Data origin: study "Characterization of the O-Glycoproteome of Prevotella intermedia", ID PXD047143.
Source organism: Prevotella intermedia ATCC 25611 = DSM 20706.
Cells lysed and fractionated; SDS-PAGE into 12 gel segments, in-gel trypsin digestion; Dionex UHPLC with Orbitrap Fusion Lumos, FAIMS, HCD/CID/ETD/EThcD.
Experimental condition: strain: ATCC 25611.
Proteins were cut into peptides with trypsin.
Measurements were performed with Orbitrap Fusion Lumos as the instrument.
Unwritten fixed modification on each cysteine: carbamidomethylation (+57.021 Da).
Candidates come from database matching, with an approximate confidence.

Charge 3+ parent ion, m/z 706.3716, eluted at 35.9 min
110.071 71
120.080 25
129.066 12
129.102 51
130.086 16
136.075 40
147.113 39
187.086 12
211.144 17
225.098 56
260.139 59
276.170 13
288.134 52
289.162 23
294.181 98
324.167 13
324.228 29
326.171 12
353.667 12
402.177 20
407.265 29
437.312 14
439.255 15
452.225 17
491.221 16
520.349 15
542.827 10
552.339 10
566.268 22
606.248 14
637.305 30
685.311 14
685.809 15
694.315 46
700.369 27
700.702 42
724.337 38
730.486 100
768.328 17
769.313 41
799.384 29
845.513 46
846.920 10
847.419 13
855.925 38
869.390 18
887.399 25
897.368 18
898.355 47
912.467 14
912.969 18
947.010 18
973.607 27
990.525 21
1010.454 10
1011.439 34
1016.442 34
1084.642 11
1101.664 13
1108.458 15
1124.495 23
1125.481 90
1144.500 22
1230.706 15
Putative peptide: HSVQNASYEQKDPLLIFK, very high, 99%
Modified residues: none; Elemental formula: C96H149N25O29; Explained intensity: 72%; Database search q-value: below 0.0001; From protein: Protein translocase subunit SecA (secA, A0A0T7APW0); Position in protein: 992-1009; Organism: Prevotella intermedia; Residues whose order the peaks leave open: P13-L14
Labelled peaks: y6 at 730.486 | y2 at 294.181 | Imm-H at 110.071 | b2 at 225.098 | y1-H2O at 129.102 | b12^2 at 694.315 | y7 at 845.513 | p-NH3^3 at 700.702 | Imm-Y at 136.075 | y1 at 147.113 | b7 at 724.337 | b15^2 at 855.925 | b9 at 1016.442 | b6 at 637.305 | y3 at 407.265 | b14^2 at 799.384 | internal-PLL at 324.228 | p-H2O^3 at 700.369 | y8 at 973.607 | Imm-F at 120.080 | b8 at 887.399 | b5 at 566.268 | b10 at 1144.500 | y17^2 at 990.525 | y16^2 at 947.010 | b8-H2O at 869.390 | b16^2 M+1 at 912.969 | internal-PL at 211.144 | b4 at 452.225 | y1-NH3 at 130.086 | internal-DPLL at 439.255 | y10 at 1230.706 | b12-H2O^2 M+1 at 685.809 | y4 at 520.349 | internal-PLLI at 437.312 | b12-H2O^2 at 685.311 | b16^2 at 912.467 | y2-H2O at 276.170 | y9 at 1101.664 | b3 at 324.167 | b15-NH3^2 at 847.419 | internal-DPL at 326.171 | b7-H2O^2 at 353.667 | y9-NH3 at 1084.642 | y9-NH3^2 at 542.827 | b15-H2O^2 at 846.920
Looks chimeric with: TWNLEYNSDNR, 2+, precursor 706.31. Ions: b2 at 288.134 | y2 at 289.162 | b3 at 402.177 | y4 at 491.221 | y6 at 768.328 | y7 at 897.368 | y8 at 1010.454 | y9 at 1124.495